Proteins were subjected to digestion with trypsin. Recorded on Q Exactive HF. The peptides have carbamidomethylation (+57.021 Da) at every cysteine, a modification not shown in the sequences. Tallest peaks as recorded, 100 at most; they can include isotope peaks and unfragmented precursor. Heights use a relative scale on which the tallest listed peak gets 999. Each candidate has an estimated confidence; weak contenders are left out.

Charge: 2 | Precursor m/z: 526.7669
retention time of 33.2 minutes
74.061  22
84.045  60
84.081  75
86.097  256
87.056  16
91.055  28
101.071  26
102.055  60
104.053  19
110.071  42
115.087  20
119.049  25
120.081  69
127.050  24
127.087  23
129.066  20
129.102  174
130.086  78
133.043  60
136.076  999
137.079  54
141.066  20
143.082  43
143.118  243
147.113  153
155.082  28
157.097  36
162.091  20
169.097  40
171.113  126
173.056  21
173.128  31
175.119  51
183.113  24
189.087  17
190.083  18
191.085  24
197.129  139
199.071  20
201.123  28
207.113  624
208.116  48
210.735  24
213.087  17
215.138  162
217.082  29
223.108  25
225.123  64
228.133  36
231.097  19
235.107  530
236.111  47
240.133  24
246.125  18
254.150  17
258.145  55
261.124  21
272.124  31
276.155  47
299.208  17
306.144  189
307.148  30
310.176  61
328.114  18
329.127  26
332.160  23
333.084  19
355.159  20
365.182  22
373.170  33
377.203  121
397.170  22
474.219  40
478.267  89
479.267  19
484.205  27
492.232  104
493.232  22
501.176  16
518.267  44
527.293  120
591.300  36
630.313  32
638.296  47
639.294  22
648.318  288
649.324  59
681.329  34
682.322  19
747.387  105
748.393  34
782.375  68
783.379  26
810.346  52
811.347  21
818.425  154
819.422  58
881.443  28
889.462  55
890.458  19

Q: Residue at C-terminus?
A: Lysine, written K.

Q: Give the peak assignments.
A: y1 (147.113), y2 (276.155), y3 (377.203), y4 (492.232), y5 (591.300), y6 (648.318), y7 (747.387), y8 (818.425), y9 (889.462), b2 (235.107), b3 (306.144), y1-H2O (129.102), y1-NH3 (130.086), y2-H2O (258.145), y4-H2O (474.219), y6-H2O (630.313), a2 (207.113), int(AA-CO) (115.087), int(AA) (143.082), int(AV-CO) (143.118), int(VG) (157.097), int(AV) (171.113), int(DT-CO) (189.087), int(DT-H2O) (199.071), int(TE-H2O) (213.087), int(DT) (217.082), int(AVG) (228.133), int(TE) (231.097), int(GVD) (272.124), int(GVDT) (373.170), imm. T (74.061), imm. E-H2O (84.045), imm. K-NH3 (84.081), imm. E (102.055), imm. Y (136.076), imm. Y isotope (137.079), a2 isotope (208.116), b2 isotope (236.111), b3 isotope (307.148), y4 isotope (493.232), y6 isotope (649.324), y7 isotope (748.393), y8 isotope (819.422), y9 isotope (890.458)

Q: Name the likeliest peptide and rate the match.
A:
1) YAAVGVDTEK: near certain, 99%

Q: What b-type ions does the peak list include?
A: b2 and b3.

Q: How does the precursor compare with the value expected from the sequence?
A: A theoretical m/z of 526.7666 puts the error at +0.6 ppm.

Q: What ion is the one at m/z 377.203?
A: The annotation at m/z 377.203 is y3, which stands for the last 3 residues (TEK), charge 1+.